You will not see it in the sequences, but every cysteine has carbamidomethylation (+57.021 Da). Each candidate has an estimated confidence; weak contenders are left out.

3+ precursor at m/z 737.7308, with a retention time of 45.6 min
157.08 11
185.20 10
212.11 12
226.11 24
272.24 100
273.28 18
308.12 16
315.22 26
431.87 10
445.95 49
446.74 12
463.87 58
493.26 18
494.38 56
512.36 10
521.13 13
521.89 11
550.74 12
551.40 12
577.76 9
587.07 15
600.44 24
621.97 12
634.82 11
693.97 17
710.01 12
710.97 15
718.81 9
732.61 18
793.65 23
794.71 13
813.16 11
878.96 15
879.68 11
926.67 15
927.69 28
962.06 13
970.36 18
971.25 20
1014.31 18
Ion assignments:
315.22: y3
600.44: y6
926.67: y9
463.87: y9²⁺
521.13: y10²⁺
710.01: y14²⁺
878.96: y17²⁺
927.69: y18²⁺
793.65: b8
445.95: b9²⁺
494.38: b10²⁺
794.71: b8 isotope
Call: GSVNPKPLPPLANPNDPSTPAK (90%)
Modifications: none
Precursor error: +0.5 ppm
Bond coverage: 9 of 21
Order taken from the database: G1-N4, K6-L8, L11-A12, P14-D16, P17-T19, P20-K22

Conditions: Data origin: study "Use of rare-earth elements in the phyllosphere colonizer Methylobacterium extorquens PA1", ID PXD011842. The sample comes from Methylorubrum extorquens PA1. Conditions of this sample: strain: PA1; material: bacterial cells. The peptides result from digestion with trypsin. Acquisition: HCD on Orbitrap Fusion. Low-resolution MS/MS; allow 0.5 m/z on fragment masses.